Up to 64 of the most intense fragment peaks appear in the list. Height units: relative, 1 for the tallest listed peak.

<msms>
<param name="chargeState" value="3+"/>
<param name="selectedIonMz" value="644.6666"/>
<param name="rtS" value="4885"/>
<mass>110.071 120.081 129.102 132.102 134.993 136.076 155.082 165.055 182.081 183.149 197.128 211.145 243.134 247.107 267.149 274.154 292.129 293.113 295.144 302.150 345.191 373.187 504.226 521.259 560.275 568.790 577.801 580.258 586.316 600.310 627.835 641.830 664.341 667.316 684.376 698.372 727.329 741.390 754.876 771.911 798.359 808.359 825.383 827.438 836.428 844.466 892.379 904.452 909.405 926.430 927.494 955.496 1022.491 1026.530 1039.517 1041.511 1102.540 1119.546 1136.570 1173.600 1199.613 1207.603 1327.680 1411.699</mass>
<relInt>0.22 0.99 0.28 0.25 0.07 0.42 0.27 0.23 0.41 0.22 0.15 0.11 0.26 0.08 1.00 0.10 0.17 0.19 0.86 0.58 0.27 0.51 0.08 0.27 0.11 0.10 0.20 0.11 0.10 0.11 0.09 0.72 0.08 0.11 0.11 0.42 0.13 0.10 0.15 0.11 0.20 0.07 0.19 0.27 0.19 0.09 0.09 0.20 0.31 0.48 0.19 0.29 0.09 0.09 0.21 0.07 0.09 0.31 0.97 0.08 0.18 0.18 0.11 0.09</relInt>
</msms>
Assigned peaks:
* 132.102 = y1
* 741.390 = b7
* 904.452 = b8
* 1041.511 = b9
* 521.259 = b9^2
* 577.801 = b10^2
* 641.830 = b11^2
* 698.372 = b12^2
* 771.911 = b13^2
* 836.428 = b14^2
* 243.134 = y2-H2O
* 1173.600 = y9-H2O
* 568.790 = b10-H2O^2
* 110.071 = immonium H
* 120.081 = immonium F
* 136.076 = immonium Y
Best hit: REAEAAIYHLQLFEEL - 0.99
Mods: none
Chemical formula: C88H134N22O27
Calculated mass: 1930.9789 Da
Precursor mass error: -0.5 ppm
Backbone bonds with an ion: 9 of 15
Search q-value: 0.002
Species: Homo sapiens
Neutral mass: 1930.978 Da
Order not fixed by the main ion series: R1-I7

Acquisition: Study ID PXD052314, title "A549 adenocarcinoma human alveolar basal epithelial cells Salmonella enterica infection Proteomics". Species listed for the study: Escherichia coli and Homo sapiens. Conditions of this sample: strain: A549; material: cells. The workflow contained no protease digestion step. Fragmentation was carried out by HCD, with Orbitrap Exploris 480 as the instrument.